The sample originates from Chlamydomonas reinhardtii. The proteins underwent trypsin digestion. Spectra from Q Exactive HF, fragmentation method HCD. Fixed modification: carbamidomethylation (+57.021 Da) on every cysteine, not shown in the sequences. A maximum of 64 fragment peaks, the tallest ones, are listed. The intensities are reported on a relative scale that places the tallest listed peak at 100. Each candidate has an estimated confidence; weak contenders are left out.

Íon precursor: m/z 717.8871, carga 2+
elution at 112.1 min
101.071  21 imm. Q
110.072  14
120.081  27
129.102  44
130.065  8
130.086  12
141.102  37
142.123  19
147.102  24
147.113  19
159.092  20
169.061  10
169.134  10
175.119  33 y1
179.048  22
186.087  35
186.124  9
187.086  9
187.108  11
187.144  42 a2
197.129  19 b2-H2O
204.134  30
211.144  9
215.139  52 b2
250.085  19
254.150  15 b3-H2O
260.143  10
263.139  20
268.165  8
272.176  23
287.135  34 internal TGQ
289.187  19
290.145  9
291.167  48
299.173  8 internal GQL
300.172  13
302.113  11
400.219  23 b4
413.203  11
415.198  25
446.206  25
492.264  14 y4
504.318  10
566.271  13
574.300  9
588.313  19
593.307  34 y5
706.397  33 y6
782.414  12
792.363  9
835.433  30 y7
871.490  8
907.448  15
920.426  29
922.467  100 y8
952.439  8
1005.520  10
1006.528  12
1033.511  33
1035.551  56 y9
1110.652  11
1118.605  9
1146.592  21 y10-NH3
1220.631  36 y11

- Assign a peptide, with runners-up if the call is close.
  LTGQLSELTSMVR (prob. 99%)

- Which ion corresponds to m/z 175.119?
  That's y1 at m/z 175.119, in other words the last residue (R), charge 1+.